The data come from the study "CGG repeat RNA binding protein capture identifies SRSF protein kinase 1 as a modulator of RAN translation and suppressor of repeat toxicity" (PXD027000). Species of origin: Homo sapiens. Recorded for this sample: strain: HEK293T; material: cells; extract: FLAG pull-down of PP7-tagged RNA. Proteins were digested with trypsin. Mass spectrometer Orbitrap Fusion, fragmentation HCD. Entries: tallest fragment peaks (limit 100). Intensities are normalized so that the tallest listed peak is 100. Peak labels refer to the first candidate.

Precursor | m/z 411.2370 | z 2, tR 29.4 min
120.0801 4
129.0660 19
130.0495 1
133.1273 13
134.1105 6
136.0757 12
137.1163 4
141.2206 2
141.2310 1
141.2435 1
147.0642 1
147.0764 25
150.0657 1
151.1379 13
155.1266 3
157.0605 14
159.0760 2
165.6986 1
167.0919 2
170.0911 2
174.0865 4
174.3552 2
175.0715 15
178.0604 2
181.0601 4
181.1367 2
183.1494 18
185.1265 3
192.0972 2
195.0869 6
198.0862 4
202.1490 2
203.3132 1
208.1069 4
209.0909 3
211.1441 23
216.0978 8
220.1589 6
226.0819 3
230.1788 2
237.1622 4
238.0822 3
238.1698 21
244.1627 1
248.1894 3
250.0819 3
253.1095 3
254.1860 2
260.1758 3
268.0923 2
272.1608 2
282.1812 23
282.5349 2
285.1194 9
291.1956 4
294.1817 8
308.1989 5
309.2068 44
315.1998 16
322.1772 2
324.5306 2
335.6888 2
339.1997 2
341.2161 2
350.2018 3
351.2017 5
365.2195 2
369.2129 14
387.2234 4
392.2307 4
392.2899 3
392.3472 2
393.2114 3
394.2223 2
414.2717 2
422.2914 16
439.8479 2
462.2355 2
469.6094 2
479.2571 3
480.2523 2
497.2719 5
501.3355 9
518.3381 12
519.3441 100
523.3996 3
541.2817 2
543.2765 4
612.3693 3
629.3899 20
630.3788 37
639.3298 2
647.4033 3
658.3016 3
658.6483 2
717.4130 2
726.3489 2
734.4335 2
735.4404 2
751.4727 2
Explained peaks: {"519.3441": "y(5)", "309.2068": "y(3)", "630.3788": "y(6)-NH3", "147.0764": "a(2)", "282.1812": "int. PLA", "211.1441": "int. PL", "238.1698": "y(2)", "629.3899": "y(6)-H2O", "183.1494": "int. PL-CO", "315.1998": "y(6)-H2O^2", "422.2914": "y(4)", "175.0715": "b(2)", "369.2129": "int. PLAS", "157.0605": "b(2)-H2O", "151.1379": "y(1)", "133.1273": "y(1)-H2O", "501.3355": "y(5)-H2O", "285.1194": "b(3)-H2O", "216.0978": "int. SQ", "220.1589": "y(2)-H2O", "134.1105": "y(1)-NH3", "291.1956": "y(3)-H2O", "198.0862": "int. SQ-H2O", "185.1265": "int. LA", "260.1758": "y(5)^2", "647.4033": "y(6)", "734.4335": "y(7)", "717.4130": "y(7)-NH3", "272.1608": "int. LAS", "159.0760": "int. AS"}
Top candidate: SSQPLASK[+4.0251]
Estimated confidence: 99%
Mods: a SILAC label on K8
Molecular formula: C34H56[2H]4N10O13
Precursor mass error: +0.3 ppm
Intensity explained: 69%
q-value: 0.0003
Organism: Homo sapiens
Order taken from the database: none